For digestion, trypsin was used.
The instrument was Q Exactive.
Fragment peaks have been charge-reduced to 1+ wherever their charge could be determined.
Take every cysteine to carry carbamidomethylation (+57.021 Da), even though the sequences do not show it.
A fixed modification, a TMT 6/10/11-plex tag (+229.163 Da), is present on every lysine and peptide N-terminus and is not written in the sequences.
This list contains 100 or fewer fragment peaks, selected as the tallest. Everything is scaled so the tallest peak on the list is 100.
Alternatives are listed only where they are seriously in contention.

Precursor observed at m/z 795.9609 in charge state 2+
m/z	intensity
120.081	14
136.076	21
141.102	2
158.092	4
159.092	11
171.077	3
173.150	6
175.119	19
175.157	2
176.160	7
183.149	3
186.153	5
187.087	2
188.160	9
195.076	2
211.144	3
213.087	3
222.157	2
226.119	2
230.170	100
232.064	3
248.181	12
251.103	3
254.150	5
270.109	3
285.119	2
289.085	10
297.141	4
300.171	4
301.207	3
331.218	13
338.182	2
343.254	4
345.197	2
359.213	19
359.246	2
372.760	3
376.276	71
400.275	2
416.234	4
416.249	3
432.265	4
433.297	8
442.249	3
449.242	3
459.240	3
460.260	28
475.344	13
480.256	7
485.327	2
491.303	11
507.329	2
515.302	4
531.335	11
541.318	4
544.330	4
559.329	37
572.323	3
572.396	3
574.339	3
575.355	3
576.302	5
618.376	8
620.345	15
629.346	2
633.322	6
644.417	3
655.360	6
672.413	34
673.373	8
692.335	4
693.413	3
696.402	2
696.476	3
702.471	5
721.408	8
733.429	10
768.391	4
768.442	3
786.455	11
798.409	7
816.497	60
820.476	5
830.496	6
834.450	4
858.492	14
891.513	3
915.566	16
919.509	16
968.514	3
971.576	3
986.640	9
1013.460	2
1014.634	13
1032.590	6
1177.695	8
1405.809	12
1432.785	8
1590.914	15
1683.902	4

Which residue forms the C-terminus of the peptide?
Lysine [K].

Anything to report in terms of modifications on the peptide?
Modifications to report: none.

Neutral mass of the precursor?
From (m/z − 1.00728) × 2 we get 1589.907 Da.

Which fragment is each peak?
ion	m/z
y1	376.276
y2	491.303
y3	620.345
y4	733.429
y5	919.509
y6	1032.590
b1	359.213
b2	460.260
b3	559.329
b4	672.413
b5	858.492
b6	971.576
y1-NH3	359.246
b2-H2O	442.249
b3-H2O	541.318
a1	331.218
a2	432.265
a3	531.335
a4	644.417
a5	830.496
precursor	1590.914
imm. W	159.092
tag ion	230.170

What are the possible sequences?
* ETVLWIEDK: 0.99

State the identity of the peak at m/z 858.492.
The peak at m/z 858.492 is assigned to b5, which represents the first 5 residues (ETVLW), charge 1+.